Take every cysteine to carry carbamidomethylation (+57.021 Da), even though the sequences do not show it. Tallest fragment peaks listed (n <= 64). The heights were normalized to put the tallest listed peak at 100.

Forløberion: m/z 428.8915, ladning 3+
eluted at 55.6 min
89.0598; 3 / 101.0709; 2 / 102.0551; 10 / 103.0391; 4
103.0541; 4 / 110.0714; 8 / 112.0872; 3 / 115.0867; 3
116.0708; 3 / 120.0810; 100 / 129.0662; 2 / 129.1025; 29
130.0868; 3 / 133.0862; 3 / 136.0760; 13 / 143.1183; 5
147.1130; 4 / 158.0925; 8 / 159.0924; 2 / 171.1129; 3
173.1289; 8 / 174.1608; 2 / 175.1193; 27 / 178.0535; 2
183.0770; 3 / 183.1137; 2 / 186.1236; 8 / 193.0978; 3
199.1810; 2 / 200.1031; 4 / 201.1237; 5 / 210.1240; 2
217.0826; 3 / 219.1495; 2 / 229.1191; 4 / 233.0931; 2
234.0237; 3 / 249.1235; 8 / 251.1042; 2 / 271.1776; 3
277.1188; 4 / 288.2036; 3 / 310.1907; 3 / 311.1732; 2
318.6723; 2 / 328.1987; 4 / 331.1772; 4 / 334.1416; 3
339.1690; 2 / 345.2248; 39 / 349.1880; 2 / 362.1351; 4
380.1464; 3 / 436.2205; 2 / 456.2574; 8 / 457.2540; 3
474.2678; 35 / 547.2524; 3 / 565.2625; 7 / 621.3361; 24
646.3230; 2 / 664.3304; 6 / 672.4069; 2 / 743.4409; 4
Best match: GKYSEVFEGLR (high, 99%)
Modifications: none | Theoretical neutral mass: 1283.6510 Da | Precursor error: +1.3 ppm | Intensity explained: 74% | Bond coverage: 9 of 10 | Source protein: non-specific serine/threonine protein kinase (BN1205_049920, B9QP11) | Location: 174-184 | Taxon: Toxoplasma gondii
Labelled peaks: imm(F) (120.08), y3 (345.22), y4 (474.27), y1 (175.12), y5 (621.34), imm(Y) (136.08), imm(E) (102.06), y1-NH3 (158.09), internal FE-CO (249.12), y4-H2O (456.26), b2 (186.12), b5 (565.26), b6 (664.33), internal EV-CO (201.12), internal GL-CO (143.12), b3-H2O (331.18), internal YSE-H2O (362.14), internal FE (277.12), y3-NH3 (328.20), internal EV (229.12), imm(R-NH3) (112.09), y2 (288.20), b5-H2O (547.25), internal GL (171.11), internal YSE (380.15), y2-NH3 (271.18), internal FEG (334.14), internal SE (217.08), b3 (349.19), b6-H2O (646.32), internal YS (251.10), b4 (436.22), internal YS-H2O (233.09), y5++ (311.17)

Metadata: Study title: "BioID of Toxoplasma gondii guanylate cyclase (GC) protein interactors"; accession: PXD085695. This sample is of Toxoplasma gondii RH origin. enzyme=trypsin. Source instrument: Q Exactive.